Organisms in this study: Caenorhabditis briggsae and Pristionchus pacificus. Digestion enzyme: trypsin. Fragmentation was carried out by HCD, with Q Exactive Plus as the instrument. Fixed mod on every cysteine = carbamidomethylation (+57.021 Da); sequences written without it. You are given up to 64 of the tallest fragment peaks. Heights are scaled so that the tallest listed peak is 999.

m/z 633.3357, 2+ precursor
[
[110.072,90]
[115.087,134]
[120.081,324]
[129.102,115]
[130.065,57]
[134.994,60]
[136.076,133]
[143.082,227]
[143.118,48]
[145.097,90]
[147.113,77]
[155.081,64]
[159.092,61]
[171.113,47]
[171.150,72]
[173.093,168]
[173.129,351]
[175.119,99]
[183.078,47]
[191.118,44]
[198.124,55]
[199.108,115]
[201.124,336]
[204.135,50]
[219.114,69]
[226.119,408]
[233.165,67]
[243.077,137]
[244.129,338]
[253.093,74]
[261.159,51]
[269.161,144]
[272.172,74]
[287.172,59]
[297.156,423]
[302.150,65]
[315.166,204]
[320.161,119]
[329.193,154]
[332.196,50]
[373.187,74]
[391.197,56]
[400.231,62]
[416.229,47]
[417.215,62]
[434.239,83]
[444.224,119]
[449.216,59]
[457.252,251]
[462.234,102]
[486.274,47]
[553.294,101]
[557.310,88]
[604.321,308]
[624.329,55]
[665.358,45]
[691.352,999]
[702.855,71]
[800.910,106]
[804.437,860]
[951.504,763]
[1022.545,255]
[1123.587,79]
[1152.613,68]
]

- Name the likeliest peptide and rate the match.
  AATAFLSFGAGPR
Probability correct: 0.99
Also possible: -

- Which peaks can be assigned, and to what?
  115.087 (a2), 120.081 (immonium F), 143.082 (b2), 145.097 (int(AT-CO)), 155.081 (int(GP)), 173.093 (int(AT)), 173.129 (int(LS-CO)), 175.119 (y1), 191.118 (int(AF-CO)), 201.124 (int(LS)), 219.114 (int(AF)), 226.119 (b3-H2O), 233.165 (int(FL-CO)), 244.129 (b3), 261.159 (int(FL)), 272.172 (y2), 287.172 (a4), 297.156 (b4-H2O), 302.150 (int(TAF-H2O)), 315.166 (b4), 320.161 (int(TAF)), 329.193 (y3), 332.196 (int(AFL)), 391.197 (int(ATAF)), 400.231 (y4), 434.239 (a5), 444.224 (b5-H2O), 457.252 (y5), 462.234 (b5), 553.294 (y11-H2O++), 557.310 (b6-H2O), 604.321 (y6), 624.329 (parent-H2O++), 691.352 (y7), 804.437 (y8), 951.504 (y9), 1022.545 (y10), 1123.587 (y11)